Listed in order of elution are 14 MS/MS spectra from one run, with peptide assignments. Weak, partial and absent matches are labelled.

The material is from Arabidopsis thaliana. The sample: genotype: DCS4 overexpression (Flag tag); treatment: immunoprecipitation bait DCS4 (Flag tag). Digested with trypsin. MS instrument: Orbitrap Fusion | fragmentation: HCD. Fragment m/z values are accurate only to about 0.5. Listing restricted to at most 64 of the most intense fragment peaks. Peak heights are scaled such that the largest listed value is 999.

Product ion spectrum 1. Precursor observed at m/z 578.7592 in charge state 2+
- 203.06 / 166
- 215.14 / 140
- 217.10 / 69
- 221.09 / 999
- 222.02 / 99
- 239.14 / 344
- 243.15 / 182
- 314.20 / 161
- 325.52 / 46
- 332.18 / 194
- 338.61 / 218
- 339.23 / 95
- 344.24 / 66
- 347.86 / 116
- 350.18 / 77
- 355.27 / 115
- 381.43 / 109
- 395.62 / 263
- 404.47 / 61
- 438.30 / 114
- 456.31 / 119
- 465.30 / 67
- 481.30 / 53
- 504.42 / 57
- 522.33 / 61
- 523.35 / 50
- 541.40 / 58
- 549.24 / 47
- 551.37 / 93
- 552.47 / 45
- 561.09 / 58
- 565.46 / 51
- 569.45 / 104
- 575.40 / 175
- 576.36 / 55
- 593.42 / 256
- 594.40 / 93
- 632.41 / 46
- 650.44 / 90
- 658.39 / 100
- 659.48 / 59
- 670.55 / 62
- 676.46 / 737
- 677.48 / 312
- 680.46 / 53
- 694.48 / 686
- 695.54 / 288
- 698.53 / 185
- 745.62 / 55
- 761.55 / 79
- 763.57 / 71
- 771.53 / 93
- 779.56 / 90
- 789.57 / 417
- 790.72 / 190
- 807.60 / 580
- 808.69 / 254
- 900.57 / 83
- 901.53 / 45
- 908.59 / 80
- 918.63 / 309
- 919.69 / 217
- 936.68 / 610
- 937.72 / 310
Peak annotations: 221.09 [y2]; 350.18 [y3]; 918.63 [y9]; 239.14 [b2]; 465.30 [b4]; 522.33 [b5]; 593.42 [b6]; 694.48 [b7]; 807.60 [b8]; 936.68 [b9]; 332.18 [y3-H2O]; 900.57 [y9-H2O]; 504.42 [b5-H2O]; 575.40 [b6-H2O]; 676.46 [b7-H2O]; 789.57 [b8-H2O]; 565.46 [a6]; 576.36 [b6-H2O M+1]; 594.40 [b6 M+1]; 677.48 [b7-H2O M+1]; 695.54 [b7 M+1]; 790.72 [b8-H2O M+1]; 808.69 [b8 M+1]; 901.53 [y9-H2O M+1]; 919.69 [y9 M+1]; 937.72 [b9 M+1]
Candidate sequences:
* HTPEGATLESD (prob. 99%)

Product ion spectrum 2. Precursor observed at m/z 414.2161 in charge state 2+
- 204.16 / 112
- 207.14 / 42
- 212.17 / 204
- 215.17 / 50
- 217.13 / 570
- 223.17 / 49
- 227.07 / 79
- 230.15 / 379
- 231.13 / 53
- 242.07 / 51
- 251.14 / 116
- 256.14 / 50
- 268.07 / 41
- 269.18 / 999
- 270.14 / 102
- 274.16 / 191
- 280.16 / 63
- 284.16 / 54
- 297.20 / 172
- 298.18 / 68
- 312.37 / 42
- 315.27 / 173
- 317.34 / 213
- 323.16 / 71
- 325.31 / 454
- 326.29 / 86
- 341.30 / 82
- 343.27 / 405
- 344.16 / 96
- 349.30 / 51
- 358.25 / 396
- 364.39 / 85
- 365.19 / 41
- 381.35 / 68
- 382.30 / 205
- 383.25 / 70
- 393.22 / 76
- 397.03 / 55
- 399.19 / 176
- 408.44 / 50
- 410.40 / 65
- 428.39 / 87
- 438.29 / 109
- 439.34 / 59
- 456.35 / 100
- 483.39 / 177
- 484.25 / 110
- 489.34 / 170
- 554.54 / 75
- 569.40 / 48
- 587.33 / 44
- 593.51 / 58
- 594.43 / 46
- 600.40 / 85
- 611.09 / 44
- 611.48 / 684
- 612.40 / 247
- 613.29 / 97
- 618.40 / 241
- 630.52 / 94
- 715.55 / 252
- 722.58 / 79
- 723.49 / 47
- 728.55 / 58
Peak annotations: 269.18 [y2]; 382.30 [y3]; 483.39 [y4]; 611.48 [y6]; 217.13 [b2]; 274.16 [b3]; 251.14 [y2-H2O]; 256.14 [b3-H2O]; 383.25 [y3 M+1]; 612.40 [y6 M+1]
Candidate sequences:
* SEGATILH (prob. 98%)

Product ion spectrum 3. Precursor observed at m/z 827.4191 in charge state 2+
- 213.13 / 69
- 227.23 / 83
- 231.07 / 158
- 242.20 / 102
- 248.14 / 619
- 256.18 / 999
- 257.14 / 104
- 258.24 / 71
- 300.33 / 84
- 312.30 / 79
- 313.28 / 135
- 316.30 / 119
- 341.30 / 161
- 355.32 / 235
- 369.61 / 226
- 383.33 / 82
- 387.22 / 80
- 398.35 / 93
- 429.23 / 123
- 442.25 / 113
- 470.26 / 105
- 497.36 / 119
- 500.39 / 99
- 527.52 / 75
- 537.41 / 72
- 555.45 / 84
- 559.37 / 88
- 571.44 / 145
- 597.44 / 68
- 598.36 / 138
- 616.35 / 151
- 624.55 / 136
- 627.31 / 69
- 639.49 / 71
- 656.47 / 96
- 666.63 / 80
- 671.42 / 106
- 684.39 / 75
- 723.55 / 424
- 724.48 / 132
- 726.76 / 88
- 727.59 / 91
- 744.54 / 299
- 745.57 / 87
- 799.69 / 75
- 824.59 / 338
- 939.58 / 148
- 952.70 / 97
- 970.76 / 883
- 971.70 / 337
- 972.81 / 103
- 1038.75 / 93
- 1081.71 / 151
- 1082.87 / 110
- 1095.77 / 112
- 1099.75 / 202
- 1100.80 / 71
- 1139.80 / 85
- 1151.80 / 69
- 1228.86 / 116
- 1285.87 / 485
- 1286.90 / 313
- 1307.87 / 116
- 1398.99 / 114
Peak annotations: 248.14 [y2]; 559.37 [y5]; 616.35 [y6]; 744.54 [y7]; 970.76 [y9]; 1099.75 [y10]; 1228.86 [y11]; 1285.87 [y12]; 1398.99 [y13]; 256.18 [b3]; 369.61 [b4]; 555.45 [b6]; 684.39 [b7]; 1038.75 [b10]; 1095.77 [b11]; 1307.87 [b13]; 598.36 [y6-H2O]; 727.59 [y7-NH3]; 952.70 [y9-H2O]; 1081.71 [y10-H2O]; 537.41 [b6-H2O]; 666.63 [b7-H2O]; 341.30 [a4]; 398.35 [a5]; 527.52 [a6]; 656.47 [a7]; 745.57 [y7 M+1]; 971.70 [y9 M+1]; 1082.87 [y10-H2O M+1]; 1100.80 [y10 M+1]; 1286.90 [y12 M+1]
Candidate sequences:
* ALALGEEPEKGPDVTQ (prob. 99%)

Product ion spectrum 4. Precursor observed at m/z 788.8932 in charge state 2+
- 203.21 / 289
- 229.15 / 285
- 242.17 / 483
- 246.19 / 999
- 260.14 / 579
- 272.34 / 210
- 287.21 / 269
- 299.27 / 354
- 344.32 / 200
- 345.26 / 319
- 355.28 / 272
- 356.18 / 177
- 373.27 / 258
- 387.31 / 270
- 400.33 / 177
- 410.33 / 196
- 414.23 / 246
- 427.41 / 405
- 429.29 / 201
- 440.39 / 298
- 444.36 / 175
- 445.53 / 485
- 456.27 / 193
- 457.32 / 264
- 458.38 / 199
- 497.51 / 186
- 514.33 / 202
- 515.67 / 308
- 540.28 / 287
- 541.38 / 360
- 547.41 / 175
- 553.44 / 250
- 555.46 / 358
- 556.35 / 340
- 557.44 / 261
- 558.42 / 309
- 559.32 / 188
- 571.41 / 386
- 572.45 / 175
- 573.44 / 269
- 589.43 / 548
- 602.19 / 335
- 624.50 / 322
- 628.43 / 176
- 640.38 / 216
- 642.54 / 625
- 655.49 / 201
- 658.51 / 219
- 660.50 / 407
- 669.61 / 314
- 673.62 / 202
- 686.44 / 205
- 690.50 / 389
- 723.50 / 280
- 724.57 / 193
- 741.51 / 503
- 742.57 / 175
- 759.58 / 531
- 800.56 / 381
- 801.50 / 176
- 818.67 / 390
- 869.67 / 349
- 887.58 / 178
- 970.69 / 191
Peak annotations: 246.19 [y2]; 690.50 [y7]; 818.67 [y8]; 203.21 [b2]; 260.14 [b3]; 373.27 [b4]; 660.50 [b7]; 759.58 [b8]; 887.58 [b9]; 242.17 [b3-H2O]; 355.28 [b4-H2O]; 571.41 [b6-H2O]; 642.54 [b7-H2O]; 741.51 [b8-H2O]; 589.43 [y6 or b6]; 970.69 [b10-H2O or y10-H2O]; 742.57 [b8-H2O M+1]
Candidate sequences:
* TTGLTDAVQTGTGQLN (prob. 99%)

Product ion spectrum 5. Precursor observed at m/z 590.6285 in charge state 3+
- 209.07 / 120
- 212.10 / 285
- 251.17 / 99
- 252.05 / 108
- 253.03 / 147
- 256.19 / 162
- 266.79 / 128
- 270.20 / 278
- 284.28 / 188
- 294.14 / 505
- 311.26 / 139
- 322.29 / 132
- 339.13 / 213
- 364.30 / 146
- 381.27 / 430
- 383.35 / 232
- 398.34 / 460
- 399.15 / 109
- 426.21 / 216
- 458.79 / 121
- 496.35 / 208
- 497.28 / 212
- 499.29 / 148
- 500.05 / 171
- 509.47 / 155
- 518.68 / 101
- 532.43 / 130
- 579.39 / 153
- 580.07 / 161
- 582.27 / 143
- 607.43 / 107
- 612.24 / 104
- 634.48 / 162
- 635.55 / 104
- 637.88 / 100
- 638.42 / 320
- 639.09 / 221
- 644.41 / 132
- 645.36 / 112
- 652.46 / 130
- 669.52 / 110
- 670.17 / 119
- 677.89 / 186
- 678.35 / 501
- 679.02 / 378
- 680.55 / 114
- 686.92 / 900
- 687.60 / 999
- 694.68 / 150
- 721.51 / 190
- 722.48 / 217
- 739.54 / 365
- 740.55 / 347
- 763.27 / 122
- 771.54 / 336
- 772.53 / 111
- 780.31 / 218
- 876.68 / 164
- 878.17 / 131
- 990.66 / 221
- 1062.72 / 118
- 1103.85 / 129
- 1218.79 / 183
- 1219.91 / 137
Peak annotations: 270.20 [y2]; 383.35 [y3]; 496.35 [y4]; 652.46 [y6]; 739.54 [y7]; 876.68 [y8]; 1062.72 [y10]; 426.21 [y12+++]; 686.92 [y13++]; 780.31 [y14++]; 212.10 [b2]; 398.34 [b3]; 637.88 [b12++]; 694.68 [b13++]; 634.48 [y6-H2O]; 721.51 [y7-H2O]; 722.48 [y7-NH3]; 381.27 [b3-NH3]; 579.39 [b11-H2O++]; 399.15 [b3 M+1]
Candidate sequences:
* NPWPNVDAHSGVLLNH (prob. 99%)

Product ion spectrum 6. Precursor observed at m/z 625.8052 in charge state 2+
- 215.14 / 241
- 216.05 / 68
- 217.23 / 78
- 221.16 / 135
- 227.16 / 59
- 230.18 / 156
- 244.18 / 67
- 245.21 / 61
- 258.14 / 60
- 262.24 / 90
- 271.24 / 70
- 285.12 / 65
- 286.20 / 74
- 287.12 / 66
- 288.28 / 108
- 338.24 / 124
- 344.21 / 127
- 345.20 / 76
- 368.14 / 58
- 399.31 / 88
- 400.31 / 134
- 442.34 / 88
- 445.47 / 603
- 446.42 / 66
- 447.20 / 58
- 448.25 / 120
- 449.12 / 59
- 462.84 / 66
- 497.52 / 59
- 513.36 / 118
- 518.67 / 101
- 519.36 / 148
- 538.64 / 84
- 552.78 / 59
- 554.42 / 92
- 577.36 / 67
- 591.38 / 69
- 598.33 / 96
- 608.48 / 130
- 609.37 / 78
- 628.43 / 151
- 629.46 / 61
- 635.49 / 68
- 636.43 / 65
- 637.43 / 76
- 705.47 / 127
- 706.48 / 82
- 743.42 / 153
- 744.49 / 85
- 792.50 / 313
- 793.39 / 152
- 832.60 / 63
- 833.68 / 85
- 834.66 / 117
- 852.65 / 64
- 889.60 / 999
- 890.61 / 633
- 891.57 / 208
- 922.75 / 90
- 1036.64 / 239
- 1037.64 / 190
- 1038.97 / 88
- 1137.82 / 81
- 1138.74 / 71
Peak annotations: 262.24 [y2]; 448.25 [y3]; 577.36 [y4]; 705.47 [y6]; 792.50 [y7]; 889.60 [y8]; 445.47 [y8++]; 1036.64 [y9]; 1137.82 [y10]; 215.14 [b2]; 244.18 [y2-H2O]; 344.21 [b3-H2O or y6-H2O++]; 793.39 [y7 M+1]; 890.61 [y8 M+1]; 1037.64 [y9 M+1]; 1138.74 [y10 M+1]
Candidate sequences:
* ITFPSGAEWDK (prob. 99%)

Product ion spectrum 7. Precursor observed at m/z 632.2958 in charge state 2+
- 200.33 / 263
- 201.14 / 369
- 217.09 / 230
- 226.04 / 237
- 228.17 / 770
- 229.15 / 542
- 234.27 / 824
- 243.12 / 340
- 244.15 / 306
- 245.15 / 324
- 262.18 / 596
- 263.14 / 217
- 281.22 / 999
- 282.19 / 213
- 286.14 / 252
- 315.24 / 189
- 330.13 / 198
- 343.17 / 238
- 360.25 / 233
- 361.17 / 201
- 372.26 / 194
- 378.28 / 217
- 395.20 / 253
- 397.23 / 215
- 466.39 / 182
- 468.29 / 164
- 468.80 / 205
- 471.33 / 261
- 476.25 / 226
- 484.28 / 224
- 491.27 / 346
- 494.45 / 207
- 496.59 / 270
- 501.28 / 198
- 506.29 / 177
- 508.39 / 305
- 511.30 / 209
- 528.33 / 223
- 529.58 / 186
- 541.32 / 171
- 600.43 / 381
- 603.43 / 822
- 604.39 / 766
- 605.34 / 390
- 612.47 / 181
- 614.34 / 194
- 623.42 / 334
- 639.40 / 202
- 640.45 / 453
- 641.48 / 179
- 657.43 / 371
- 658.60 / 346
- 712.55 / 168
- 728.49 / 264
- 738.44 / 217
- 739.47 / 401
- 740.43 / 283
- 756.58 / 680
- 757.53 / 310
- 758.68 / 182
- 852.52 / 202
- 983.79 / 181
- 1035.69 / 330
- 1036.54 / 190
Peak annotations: 281.22 [y2]; 395.20 [y3]; 508.39 [y4]; 1035.69 [y9]; 343.17 [b3]; 471.33 [b4]; 600.43 [b5]; 657.43 [b6]; 756.58 [b7]; 378.28 [y3-NH3]; 639.40 [b6-H2O]; 738.44 [b7-H2O]; 739.47 [b7-NH3]; 852.52 [b8-NH3]; 201.14 [a2]; 315.24 [a3]; 728.49 [a7]; 623.42 [parent-H2O++]; 757.53 [b7 M+1]; 1036.54 [y9 M+1]
Candidate sequences:
* VENQEGVLNFD (prob. 95%)

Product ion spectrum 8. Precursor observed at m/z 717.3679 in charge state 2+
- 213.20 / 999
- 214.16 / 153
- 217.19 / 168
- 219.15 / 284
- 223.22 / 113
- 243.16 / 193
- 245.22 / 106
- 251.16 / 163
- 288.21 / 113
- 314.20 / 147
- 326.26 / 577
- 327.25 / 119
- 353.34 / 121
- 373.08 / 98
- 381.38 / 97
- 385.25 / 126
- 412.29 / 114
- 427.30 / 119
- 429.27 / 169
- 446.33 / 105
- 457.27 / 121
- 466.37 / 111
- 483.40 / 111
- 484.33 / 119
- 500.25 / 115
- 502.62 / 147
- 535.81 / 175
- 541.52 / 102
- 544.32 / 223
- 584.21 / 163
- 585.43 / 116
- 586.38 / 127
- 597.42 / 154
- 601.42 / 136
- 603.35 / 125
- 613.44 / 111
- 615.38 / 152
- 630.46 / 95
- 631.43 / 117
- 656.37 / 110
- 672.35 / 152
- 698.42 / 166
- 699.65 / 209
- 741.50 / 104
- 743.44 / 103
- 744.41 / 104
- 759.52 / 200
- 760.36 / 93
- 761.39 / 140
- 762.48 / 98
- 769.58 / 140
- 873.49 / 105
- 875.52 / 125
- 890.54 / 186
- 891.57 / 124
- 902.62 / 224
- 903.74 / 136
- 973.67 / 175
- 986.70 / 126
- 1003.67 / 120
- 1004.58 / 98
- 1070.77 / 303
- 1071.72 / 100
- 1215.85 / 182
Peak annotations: 219.15 [y2]; 890.54 [y9]; 213.20 [b2]; 326.26 [b3]; 457.27 [b4]; 544.32 [b5]; 615.38 [b6]; 902.62 [b9]; 973.67 [b10]; 597.42 [b6-H2O]; 698.42 [b7-H2O]; 429.27 [a4]; 759.52 [a8]; 891.57 [y9 M+1]; 903.74 [b9 M+1]
Candidate sequences:
* LVIMSATADANQLS (prob. 99%)

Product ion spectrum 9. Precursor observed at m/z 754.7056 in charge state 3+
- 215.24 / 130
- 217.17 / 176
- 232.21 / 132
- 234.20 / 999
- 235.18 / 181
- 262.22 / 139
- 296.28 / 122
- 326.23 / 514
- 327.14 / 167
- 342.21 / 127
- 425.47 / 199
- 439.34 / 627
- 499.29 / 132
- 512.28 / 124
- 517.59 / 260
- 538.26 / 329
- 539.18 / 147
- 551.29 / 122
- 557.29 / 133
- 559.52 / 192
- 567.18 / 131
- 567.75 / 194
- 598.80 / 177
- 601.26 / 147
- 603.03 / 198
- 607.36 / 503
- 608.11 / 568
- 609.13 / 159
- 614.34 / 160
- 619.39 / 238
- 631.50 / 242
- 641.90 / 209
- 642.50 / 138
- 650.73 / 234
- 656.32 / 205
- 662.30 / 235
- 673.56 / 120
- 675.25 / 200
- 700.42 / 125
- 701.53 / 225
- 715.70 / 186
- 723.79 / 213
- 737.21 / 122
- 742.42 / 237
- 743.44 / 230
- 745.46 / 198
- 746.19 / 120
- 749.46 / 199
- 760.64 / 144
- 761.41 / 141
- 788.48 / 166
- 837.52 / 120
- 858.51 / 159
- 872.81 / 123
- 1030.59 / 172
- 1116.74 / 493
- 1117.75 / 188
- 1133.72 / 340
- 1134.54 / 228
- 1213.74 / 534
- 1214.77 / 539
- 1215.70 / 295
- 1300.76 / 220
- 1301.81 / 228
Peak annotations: nothing assigned
Candidate sequences: unidentified

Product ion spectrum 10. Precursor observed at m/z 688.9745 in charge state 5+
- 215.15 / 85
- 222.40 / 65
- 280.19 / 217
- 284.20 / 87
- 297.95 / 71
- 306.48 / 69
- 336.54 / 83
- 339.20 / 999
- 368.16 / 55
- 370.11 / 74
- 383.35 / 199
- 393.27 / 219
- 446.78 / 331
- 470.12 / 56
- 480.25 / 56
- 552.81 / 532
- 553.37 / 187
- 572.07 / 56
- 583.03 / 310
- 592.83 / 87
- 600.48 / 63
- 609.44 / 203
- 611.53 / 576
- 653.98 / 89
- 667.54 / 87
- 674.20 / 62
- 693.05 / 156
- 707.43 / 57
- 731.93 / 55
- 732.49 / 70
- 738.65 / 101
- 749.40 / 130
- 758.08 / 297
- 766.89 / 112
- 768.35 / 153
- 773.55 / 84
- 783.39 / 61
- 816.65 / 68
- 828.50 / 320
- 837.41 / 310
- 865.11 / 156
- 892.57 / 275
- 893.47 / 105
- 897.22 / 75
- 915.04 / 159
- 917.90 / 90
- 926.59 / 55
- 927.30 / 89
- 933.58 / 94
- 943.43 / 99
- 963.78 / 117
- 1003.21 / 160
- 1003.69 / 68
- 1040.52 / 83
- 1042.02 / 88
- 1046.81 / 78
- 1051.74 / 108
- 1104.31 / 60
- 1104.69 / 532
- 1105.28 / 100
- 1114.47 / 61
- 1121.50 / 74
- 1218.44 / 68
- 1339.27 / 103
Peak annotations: nothing assigned
Candidate sequences: unknown

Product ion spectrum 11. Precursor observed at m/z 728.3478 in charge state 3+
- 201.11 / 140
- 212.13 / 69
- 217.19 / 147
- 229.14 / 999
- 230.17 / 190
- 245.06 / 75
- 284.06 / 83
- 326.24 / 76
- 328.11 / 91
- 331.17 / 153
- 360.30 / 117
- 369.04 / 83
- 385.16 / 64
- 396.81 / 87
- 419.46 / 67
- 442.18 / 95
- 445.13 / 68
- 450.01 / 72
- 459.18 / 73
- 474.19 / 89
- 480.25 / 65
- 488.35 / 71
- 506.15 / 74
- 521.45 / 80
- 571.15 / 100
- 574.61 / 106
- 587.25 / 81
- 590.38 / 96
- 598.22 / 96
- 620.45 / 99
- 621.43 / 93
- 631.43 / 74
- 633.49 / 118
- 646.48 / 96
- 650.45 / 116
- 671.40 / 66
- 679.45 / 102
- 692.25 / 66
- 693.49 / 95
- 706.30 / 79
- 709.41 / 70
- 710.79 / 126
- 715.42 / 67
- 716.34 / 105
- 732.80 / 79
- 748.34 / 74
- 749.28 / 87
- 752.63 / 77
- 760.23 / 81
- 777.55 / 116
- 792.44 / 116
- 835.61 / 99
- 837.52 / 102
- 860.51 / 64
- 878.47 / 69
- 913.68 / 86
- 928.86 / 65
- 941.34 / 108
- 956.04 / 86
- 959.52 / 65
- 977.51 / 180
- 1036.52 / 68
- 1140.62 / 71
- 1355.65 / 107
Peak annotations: 229.14 [y2]; 587.25 [y6]; 716.34 [y7]; 201.11 [b2]; 650.45 [b7]; 792.44 [b9]; 396.81 [b9++]; 977.51 [b11]; 1140.62 [b12]; 620.45 [b13++]; 860.51 [y17-H2O++]; 959.52 [b11-H2O]; 480.25 [b11-H2O++]
Candidate sequences:
* TVGSTGM(ox)AAGQYVDLEGGPFPL (prob. 90%)

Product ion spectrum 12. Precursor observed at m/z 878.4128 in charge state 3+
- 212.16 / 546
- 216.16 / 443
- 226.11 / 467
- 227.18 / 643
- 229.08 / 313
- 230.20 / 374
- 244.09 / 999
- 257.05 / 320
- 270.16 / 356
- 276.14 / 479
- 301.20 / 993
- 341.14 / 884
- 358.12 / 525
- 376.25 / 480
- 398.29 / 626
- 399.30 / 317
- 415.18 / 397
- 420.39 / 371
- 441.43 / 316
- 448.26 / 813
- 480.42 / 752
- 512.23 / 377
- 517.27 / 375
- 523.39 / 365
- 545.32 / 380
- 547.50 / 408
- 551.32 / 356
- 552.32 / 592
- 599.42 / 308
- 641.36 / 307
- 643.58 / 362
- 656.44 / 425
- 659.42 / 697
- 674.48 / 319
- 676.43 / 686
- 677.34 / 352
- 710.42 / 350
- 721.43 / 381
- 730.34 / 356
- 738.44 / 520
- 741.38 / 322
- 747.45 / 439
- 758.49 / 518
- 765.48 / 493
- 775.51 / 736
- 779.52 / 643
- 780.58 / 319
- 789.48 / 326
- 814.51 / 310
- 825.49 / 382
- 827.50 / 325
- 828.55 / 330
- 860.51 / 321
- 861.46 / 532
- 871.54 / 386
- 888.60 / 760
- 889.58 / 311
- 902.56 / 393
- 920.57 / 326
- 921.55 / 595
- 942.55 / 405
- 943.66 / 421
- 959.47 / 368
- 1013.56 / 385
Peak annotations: 376.25 [y4]; 523.39 [y5]; 920.57 [y8]; 244.09 [b2]; 301.20 [b3]; 448.26 [b4]; 676.43 [b6]; 775.51 [b7]; 888.60 [b8]; 959.47 [b9]; 216.16 [a2]; 677.34 [b6 M+1]; 889.58 [b8 M+1]
Candidate sequences:
* NEGFVEVLAAQQSPENPNWFQGTA (prob. 90%)

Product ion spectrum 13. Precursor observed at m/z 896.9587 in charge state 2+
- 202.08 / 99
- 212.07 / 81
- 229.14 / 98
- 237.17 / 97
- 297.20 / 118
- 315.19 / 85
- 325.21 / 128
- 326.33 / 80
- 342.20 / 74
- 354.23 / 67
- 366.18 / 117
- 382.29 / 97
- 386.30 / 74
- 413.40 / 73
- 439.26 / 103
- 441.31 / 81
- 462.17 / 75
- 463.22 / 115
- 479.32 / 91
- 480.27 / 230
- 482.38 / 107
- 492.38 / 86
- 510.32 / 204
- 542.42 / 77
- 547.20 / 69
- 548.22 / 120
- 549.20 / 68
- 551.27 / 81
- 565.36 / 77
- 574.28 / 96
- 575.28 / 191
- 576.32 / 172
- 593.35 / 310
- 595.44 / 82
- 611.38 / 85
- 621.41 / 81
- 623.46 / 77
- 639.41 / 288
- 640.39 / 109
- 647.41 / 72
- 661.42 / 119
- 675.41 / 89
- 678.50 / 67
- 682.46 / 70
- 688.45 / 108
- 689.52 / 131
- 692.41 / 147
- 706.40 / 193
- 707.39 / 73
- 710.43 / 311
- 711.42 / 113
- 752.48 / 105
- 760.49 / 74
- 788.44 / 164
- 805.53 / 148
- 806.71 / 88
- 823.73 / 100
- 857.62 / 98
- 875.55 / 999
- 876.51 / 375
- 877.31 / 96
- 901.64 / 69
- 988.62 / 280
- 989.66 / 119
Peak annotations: 237.17 [y2]; 366.18 [y3]; 551.27 [y6]; 875.55 [y10]; 988.62 [y11]; 202.08 [b2]; 480.27 [b4]; 593.35 [b5]; 706.40 [b6]; 805.53 [b7]; 647.41 [y7-NH3]; 760.49 [y9-H2O]; 462.17 [b4-H2O]; 463.22 [b4-NH3]; 575.28 [b5-H2O]; 688.45 [b6-H2O]; 788.44 [b7-NH3]; 901.64 [b8-NH3]; 565.36 [a5]; 678.50 [a6]; 707.39 [b6 M+1]; 806.71 [b7 M+1]; 876.51 [y10 M+1]; 989.66 [y11 M+1]
Candidate sequences:
* NSYDLIVLPGGLGGAEAF (prob. 99%)

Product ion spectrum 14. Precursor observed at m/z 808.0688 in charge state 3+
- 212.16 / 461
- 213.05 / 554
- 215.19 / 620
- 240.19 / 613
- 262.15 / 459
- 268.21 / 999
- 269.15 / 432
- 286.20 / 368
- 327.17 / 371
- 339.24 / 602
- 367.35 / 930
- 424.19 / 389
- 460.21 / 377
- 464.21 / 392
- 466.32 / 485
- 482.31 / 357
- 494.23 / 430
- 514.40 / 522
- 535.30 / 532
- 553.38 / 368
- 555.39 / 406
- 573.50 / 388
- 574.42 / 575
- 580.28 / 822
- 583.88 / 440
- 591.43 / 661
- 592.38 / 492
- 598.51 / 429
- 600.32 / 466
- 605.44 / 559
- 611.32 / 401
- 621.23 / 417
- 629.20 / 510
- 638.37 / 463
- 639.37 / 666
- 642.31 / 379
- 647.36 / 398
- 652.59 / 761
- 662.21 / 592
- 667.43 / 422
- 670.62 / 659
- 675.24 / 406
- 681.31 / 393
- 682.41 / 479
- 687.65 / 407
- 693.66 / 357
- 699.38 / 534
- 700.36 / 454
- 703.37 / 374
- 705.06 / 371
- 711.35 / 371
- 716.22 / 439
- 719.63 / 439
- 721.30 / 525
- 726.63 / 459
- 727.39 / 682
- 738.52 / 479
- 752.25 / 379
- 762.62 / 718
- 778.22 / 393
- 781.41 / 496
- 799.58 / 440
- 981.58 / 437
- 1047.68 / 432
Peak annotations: 638.37 [y7]; 752.25 [y8]; 215.19 [b2]; 591.43 [b5]; 981.58 [b8]; 670.62 [b11++]; 762.62 [b13++]
Candidate sequences:
* TIDNFFNETEQLAFNPGLVVPG (prob. 75%)
* something else (prob. 25%)